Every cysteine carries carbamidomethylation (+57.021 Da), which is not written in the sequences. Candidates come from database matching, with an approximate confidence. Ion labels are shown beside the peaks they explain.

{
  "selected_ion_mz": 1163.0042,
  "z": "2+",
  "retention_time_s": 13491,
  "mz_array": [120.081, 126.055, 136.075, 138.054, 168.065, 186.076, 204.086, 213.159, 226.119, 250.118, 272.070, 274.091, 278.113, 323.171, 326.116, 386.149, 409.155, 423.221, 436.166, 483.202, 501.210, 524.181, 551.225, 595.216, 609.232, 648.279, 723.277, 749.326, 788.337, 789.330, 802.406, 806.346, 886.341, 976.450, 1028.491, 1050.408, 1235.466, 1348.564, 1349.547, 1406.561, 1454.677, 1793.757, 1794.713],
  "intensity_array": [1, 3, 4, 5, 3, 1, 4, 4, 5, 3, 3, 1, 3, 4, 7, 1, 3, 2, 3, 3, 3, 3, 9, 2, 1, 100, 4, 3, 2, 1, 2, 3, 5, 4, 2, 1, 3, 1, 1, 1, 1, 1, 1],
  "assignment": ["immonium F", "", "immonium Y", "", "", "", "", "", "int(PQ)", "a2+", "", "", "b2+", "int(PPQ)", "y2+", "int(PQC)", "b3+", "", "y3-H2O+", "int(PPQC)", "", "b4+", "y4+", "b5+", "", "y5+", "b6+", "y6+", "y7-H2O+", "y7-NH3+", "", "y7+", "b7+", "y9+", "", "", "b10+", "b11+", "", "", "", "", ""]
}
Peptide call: NYMDAQYYGEIGIGTPPQCF isolated at M+1 (90%)
Mods: only the fixed ones | Calculated monoisotopic mass: 2322.9926 Da | Share of listed intensity explained: 81% | Backbone bonds with an ion: 13 of 19 | Protein: Cathepsin D (CTSD, P07339) | Taxon: Homo sapiens | Precursor neutral mass: 2323.994 Da (M+1 peak)

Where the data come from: The sample was prepared from Homo sapiens. Recorded for this sample: fraction: 06. The method of fragmentation was HCD.